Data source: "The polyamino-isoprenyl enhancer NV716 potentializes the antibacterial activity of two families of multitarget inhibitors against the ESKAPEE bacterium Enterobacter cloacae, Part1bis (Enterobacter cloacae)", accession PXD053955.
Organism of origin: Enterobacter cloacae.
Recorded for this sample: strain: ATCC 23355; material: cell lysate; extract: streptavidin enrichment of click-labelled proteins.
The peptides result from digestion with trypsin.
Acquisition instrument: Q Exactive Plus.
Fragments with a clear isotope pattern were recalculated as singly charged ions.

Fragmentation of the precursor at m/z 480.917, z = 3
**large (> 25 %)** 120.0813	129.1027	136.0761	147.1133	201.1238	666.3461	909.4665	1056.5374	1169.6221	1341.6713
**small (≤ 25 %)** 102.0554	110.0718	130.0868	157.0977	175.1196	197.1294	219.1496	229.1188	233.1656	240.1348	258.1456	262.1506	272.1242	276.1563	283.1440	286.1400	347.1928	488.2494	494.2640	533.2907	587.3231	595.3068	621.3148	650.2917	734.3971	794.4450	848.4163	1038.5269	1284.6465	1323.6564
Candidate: VGDLFDKATFAEK
Certainty: 99%
Calculated mass: 1439.7296 Da; Bonds covered: 12 of 12; Protein match: Adenylosuccinate synthetase (purA, A0A144JD77); Residues: 163-175; Residues the ladder does not order: none
Peak annotations:
102.0554 E immonium
120.0813 F immonium
129.1027 a2
130.0868 y1-NH3
147.1133 y1
157.0977 b2
201.1238 internal DL-CO
229.1188 internal DL
258.1456 y2-H2O
272.1242 b3
276.1563 y2
286.1400 internal GDL
347.1928 y3
494.2640 y4
595.3068 y5
666.3461 y6
794.4450 y7
909.4665 y8
1038.5269 y9-H2O
1056.5374 y9
1169.6221 y10
1284.6465 y11
1323.6564 y12-H2O
1341.6713 y12